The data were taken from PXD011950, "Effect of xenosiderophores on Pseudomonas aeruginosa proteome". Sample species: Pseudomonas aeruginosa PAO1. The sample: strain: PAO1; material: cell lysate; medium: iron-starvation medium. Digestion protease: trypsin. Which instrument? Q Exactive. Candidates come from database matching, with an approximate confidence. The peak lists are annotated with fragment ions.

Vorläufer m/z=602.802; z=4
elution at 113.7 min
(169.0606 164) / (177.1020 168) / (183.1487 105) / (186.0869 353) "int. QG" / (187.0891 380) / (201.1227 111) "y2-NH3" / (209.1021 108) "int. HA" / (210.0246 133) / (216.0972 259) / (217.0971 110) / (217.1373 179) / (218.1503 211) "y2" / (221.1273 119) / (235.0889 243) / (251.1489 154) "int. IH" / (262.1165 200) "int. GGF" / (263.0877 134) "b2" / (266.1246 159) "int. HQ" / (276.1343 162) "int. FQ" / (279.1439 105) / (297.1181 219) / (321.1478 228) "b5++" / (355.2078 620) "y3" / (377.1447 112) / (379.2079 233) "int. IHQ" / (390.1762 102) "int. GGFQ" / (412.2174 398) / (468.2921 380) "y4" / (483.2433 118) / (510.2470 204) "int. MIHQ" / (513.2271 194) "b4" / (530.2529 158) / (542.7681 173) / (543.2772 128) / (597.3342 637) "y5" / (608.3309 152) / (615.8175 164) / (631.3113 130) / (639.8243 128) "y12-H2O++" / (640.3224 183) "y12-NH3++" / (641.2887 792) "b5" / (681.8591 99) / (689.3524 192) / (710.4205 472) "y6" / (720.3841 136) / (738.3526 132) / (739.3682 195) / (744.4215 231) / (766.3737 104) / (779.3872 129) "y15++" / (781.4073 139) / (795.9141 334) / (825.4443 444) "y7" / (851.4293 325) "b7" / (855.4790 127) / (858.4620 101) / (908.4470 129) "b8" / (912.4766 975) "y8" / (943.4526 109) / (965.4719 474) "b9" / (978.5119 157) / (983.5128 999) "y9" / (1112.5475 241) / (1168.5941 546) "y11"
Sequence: MMIHQPLGGFQGQASDIEIHAK
Chance of being right: 0.99
Mods: none
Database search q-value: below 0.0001
From protein: ATP-dependent Clp protease proteolytic subunit 1 (clpP1, Q9I2U1)
Species: Pseudomonas aeruginosa
Precursor neutral mass: 2407.179 Da